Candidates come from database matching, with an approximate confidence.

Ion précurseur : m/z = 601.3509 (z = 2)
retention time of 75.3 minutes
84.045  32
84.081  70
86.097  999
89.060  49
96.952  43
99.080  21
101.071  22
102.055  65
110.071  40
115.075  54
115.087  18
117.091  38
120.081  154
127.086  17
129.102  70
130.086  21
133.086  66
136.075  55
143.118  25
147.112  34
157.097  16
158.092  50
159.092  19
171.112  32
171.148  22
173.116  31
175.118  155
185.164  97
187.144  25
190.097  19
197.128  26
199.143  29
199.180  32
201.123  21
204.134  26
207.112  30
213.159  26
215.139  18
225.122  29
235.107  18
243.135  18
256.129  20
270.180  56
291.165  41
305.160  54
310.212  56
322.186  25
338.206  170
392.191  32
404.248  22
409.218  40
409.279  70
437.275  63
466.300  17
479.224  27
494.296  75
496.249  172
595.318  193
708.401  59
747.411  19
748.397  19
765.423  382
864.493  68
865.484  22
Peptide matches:
#1 [-17.0265]-QLLVGLVSSFR: confident, 99%
Mods: cyclisation to pyroglutamate on the N-terminus | Elemental formula: C56H92N14O15 | Theoretical neutral mass: 1200.6867 Da | Share of listed intensity explained: 78% | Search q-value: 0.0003 | Observed mass: 1200.687 Da | Order taken from the database: Q1-L2
Marked peaks:
imm(L/I)	86.10
y(7)	765.42
y(5)	595.32
y(4)	496.25
b(3)	338.21
y(1)	175.12
imm(F)	120.08
internal LV-CO	185.16
b(5)	494.30
internal VG-CO	129.10
a(4)	409.28
y(8)	864.49
b(4)	437.28
y(6)	708.40
internal LVG	270.18
a(3)	310.21
y(2)-NH3	305.16
y(1)-NH3	158.09
y(3)	409.22
a(1)	84.05
y(3)-NH3	392.19
internal GL	171.11
b(2)-H2O	207.11
b(2)	225.12
y(4)-NH3	479.22
internal LV	213.16
a(2)	197.13
internal GL-CO	143.12
y(2)	322.19
imm(Q)	101.07
y(7)-NH3	748.40
y(7)-H2O	747.41
internal SF	235.11
a(5)	466.30
internal VG	157.10

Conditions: The sample was digested using trypsin. The peptide ions were fragmented by HCD.